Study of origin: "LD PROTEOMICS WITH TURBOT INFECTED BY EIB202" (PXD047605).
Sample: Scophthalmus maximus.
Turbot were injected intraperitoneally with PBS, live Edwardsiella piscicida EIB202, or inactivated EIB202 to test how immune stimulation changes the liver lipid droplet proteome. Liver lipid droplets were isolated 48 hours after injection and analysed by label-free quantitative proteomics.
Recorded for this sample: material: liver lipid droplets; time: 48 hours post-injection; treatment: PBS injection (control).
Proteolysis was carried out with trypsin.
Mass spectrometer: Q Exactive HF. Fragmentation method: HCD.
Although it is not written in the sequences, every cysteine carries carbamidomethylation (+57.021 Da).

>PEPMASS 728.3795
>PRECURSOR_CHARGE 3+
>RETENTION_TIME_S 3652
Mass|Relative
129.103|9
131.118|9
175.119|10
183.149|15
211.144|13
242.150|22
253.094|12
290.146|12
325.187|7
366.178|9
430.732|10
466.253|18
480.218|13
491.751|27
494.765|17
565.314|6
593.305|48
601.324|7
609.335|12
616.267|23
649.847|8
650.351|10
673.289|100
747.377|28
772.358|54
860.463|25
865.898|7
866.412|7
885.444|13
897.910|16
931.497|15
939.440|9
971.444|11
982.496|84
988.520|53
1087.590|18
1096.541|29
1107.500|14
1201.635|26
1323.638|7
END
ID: DHINLPGIAGVNPLVGPNDDR
Est. probability: 99%
Modifications: none
Elemental formula: C94H151N29O31
Monoisotopic mass: 2182.1131 Da
Matched intensity: 88%
Bond coverage: 16 of 20
Observed mass: 2182.117 Da
What each peak is: y1+ = 175.119 | int LP-CO = 183.149 | int LP = 211.144 | int GIA = 242.150 | b2+ = 253.094 | y2+ = 290.146 | int NLP = 325.187 | b3+ = 366.178 | b8++ = 430.732 | b9++ = 466.253 | b4+ = 480.218 | y9++ = 491.751 | b10++ = 494.765 | a5+ = 565.314 | b5+ = 593.305 | b12++ = 601.324 | y5+ = 616.267 | b13++ = 649.847 | b13++ isotope = 650.351 | y6+ = 673.289 | b7+ = 747.377 | y7+ = 772.358 | b8+ = 860.463 | y8+ = 885.444 | b9+ = 931.497 | y9+ = 982.496 | b10+ = 988.520 | b11+ = 1087.590 | y10+ = 1096.541 | b12+ = 1201.635